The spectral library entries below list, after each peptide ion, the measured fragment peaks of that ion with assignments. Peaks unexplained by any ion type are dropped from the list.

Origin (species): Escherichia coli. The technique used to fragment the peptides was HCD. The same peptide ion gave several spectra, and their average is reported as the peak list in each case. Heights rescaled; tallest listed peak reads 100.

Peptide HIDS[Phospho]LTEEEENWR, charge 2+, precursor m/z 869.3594
1502.676;16 y_12-H3PO4
1487.567;6 y_11
1389.593;84 y_11-H3PO4
1274.566;21 y_10-H3PO4
1205.546;11 y_9
1092.459;29 y_8
1074.447;2 y_8-H2O
1036.456;2 b_9-H3PO4
991.411;14 y_7
907.413;3 b_8-H3PO4
862.369;13 y_6
860.353;6 p-H2O²⁺
820.371;80 p-H3PO4²⁺
751.840;2 y_12-H3PO4²⁺
733.326;11 y_5
729.296;3 b_6-H2O
649.329;2 b_6-H3PO4
637.786;3 y_10-H3PO4²⁺
604.284;9 y_4
548.283;14 b_5-H3PO4
475.241;9 y_3
458.214;2 y_3-NH3
435.199;14 b_4-H3PO4
366.177;18 b_3
361.198;5 y_2
348.167;16 b_3-H2O
344.172;2 y_2-NH3
251.150;70 b_2
223.156;100 a_2
175.119;15 y_1
159.092;3 imm. W
158.093;1 y_1-NH3
Estimated probability: 99%

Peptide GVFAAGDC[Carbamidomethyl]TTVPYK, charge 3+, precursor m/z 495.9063
708.387;9 y_6
607.344;6 y_5
506.297;8 y_4
407.228;54 y_3
310.176;18 y_2
304.165;10 b_3
244.092;6 internal AGD
157.097;17 b_2
147.113;27 y_1
136.076;19 imm. Y
133.043;8 imm. C(cam)
130.086;15 y_1-NH3
129.102;94 a_2
120.081;100 imm. F
Estimated probability: 99%

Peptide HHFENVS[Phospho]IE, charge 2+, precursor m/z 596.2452
833.372;24 b_7-H3PO4
764.351;9 b_6
746.336;8 b_6-H2O
665.280;8 b_5
647.271;8 b_5-H2O
417.189;21 b_7-H3PO4²⁺
404.184;6 b_3-H2O
333.144;4 b_5²⁺
275.126;17 b_2
261.145;14 y_2
148.061;34 y_1
130.051;10 y_1-H2O
120.081;19 imm. F
110.072;36 imm. H
102.056;15 imm. E
87.056;7 imm. N
86.097;100 imm. L/I
84.045;18 imm. E-H2O
Estimated probability: 99%

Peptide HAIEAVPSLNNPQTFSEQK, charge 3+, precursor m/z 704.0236
964.479;46 y_8
739.363;26 y_6
638.316;23 y_5
621.336;94 b_6
593.340;27 a_6
522.268;83 b_5
491.251;31 y_4
451.232;26 b_4
412.220;22 internal PSLN
322.187;21 b_3
258.144;29 y_2-NH3
226.119;68 b_4²⁺
209.104;57 b_2
147.113;92 y_1
130.087;51 y_1-NH3
129.102;93 y_1-H2O
120.081;89 imm. F
110.071;100 imm. H
102.055;34 imm. E
101.071;41 imm. Q
Estimated probability: 99%

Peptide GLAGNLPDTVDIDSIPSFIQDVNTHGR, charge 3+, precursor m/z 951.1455
1685.827;9 y_15
1570.799;8 y_14
1370.683;100 y_12
1353.663;12 y_12-NH3
1273.636;12 y_11
1186.602;8 y_10
1039.528;16 y_9
926.445;29 y_8
909.421;7 y_8-NH3
798.383;18 y_7
685.845;8 y_12²⁺
683.359;29 y_6
584.291;13 y_5
528.230;44 internal PDTVD
509.272;20 b_6-NH3
470.247;8 y_4
396.188;22 b_5-NH3
385.212;9 internal SIPS
332.161;13 internal PSF
314.133;21 internal PDT
296.124;13 internal PDT-H2O
243.109;19 internal AGN
232.141;9 y_2
228.134;8 internal NL
213.087;16 internal PD
185.129;7 internal LA
185.092;15 internal PS
175.119;22 y_1
172.072;8 internal GN
171.113;23 b_2
167.082;10 internal PS-H2O
157.097;7 internal PS-CO
143.118;23 a_2
120.081;28 imm. F
110.071;9 imm. H
101.071;7 imm. Q
Estimated probability: 99%